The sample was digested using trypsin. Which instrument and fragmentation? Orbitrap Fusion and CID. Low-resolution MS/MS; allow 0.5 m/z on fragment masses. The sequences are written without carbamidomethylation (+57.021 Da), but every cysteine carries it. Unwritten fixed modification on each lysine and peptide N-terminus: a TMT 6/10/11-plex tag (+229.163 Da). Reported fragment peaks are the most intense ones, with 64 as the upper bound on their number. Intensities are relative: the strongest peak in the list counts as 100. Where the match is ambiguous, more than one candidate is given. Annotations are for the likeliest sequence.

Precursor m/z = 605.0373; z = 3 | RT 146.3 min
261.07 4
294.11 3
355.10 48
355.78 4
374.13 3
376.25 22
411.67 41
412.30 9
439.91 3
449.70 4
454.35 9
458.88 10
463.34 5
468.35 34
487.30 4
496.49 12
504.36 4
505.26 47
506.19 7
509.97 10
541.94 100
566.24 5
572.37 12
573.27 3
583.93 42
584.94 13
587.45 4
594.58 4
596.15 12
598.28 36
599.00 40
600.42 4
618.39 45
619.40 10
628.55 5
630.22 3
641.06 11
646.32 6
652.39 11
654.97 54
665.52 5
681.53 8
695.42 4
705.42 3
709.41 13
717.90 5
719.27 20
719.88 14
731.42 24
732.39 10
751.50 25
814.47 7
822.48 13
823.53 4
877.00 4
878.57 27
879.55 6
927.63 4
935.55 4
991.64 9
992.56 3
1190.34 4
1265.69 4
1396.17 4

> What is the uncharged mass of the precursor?
Applying (m/z − 1.00728) × 3 yields 1812.090 Da.

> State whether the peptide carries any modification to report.
Yes, oxidation on M8.

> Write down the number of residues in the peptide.
It contains 12 residues.

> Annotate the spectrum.
b5(2+) 355.10, y1 376.25, b6(2+) 411.67, y5(2+) 439.91, b7(2+) 468.35, y6(2+) 496.49, y2 505.26, y2 M+1 506.19, b8(2+) 541.94, b4 572.37, b4 M+1 573.27, b9(2+) 598.28, y3-H2O 600.42, y3 618.39, y3 M+1 619.40, b10(2+) 654.97, b5 709.41, b11(2+) 719.27, y4 731.42, y4 M+1 732.39, b6 822.48, b6 M+1 823.53, y5 878.57, y5 M+1 879.55, b7 935.55, y6 991.64, y6 M+1 992.56

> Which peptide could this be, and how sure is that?
ISAAHIIM[Oxidation]IIEK
Chance of being right: 0.99

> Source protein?
ATP-dependent translocase ABCB1 (ABCB1, P08183), residues 1003 to 1014.